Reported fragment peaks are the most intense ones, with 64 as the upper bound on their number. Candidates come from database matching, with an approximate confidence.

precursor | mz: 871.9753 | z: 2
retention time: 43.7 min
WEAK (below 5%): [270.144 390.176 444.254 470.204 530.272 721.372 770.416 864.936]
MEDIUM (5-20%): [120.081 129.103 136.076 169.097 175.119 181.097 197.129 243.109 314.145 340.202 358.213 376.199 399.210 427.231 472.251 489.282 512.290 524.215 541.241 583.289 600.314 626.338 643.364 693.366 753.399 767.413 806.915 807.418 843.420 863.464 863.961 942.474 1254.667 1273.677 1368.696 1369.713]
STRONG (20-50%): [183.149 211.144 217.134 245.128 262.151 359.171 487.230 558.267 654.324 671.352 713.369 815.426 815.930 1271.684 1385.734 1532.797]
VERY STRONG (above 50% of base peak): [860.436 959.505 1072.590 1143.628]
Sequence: IPFNQALVFSNLHSR
Assignment confidence: very high
Not ruled out: nothing close
Precursor error: +5.5 ppm
From protein: Probable ATP-dependent RNA helicase DDX20 (DDX20, Q9UHI6)
Residues the ladder does not order: none
Peak labels:
120.08  imm. F
175.12  y1
183.15  a2
211.14  b2
217.13  int. PF-CO
243.11  int. NQ
245.13  int. PF
262.15  y2
314.15  int. NQA
340.20  b3-H2O
358.21  b3
359.17  int. PFN
390.18  int. FNQ
399.21  y3
427.23  int. NQAL
472.25  b4
487.23  int. PFNQ
512.29  y4
558.27  int. PFNQA
583.29  b5-NH3
600.31  b5
626.34  y5
654.32  b6-NH3
671.35  b6
693.37  y12²⁺
713.37  y6
767.41  b7-NH3
806.92  y14-NH3²⁺
807.42  y14-NH3²⁺+i
815.43  y14²⁺
815.93  y14²⁺+i
860.44  y7
863.46  precursor-NH3²⁺
863.96  precursor-NH3²⁺+i
942.47  y8-NH3
959.51  y8
1072.59  y9
1143.63  y10
1254.67  y11-NH3
1271.68  y11
1368.70  y12-NH3
1385.73  y12
1532.80  y13

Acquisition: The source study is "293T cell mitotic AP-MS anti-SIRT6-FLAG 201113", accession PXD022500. Origin (species): Homo sapiens. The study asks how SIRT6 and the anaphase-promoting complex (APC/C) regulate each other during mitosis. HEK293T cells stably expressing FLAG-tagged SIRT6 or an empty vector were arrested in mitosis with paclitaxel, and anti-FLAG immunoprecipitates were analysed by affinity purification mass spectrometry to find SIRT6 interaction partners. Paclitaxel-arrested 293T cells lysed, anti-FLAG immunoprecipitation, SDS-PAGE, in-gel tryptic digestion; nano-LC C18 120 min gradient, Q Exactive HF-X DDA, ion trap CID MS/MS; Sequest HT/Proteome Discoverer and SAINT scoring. Sample conditions: strain: HEK293T; material: cells; treatment: paclitaxel (mitotic arrest); time: mitosis; medium: DMEM with 10% fetal bovine serum; extract: anti-FLAG immunoprecipitation, in-gel digest. Cleaved with trypsin. Fragmentation by HCD.